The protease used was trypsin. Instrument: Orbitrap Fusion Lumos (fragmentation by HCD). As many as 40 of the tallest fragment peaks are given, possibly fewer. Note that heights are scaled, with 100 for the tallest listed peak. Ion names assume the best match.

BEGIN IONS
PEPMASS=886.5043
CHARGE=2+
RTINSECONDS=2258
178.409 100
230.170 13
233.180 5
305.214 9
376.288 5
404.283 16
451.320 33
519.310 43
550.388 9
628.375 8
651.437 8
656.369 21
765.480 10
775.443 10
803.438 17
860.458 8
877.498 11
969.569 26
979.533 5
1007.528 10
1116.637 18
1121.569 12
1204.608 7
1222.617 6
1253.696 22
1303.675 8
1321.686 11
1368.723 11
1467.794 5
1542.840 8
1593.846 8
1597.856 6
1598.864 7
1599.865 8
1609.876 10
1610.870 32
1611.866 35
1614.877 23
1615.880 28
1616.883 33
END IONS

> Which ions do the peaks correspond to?
451.32 (y1 +K[+304.2071]) | 550.39 (y2 +V) | 651.44 (y3 +T) | 765.48 (y4 +N) | 969.57 (y6 +GF) | 1116.64 (y7 +F) | 1253.70 (y8 +H) | 1368.72 (y9 +D) | 404.28 (b1 +[+304.2071]-V) | 519.31 (b2 +D) | 656.37 (b3 +H) | 803.44 (b4 +F) | 860.46 (b5 +G) | 1007.53 (b6 +F) | 1121.57 (b7 +N) | 1222.62 (b8 +T) | 1321.69 (b9 +V) | 1204.61 (b8-H2O) | 1303.68 (b9-H2O) | 376.29 (a1) | 628.38 (a3) | 775.44 (a4) | 979.53 (a6) | 877.50 (p-H2O²⁺) | 305.21 (cleaved tag)

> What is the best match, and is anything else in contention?
[+304.2071]-VDHFGFNTVK[+304.2071]
Estimated confidence: 99%

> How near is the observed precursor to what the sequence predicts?
Theoretical m/z = 886.5030, thus error = +1.5 ppm.

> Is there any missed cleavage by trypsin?
None were missed.

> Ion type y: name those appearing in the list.
y1, y2, y3, y4, y6, y7, y8 and y9.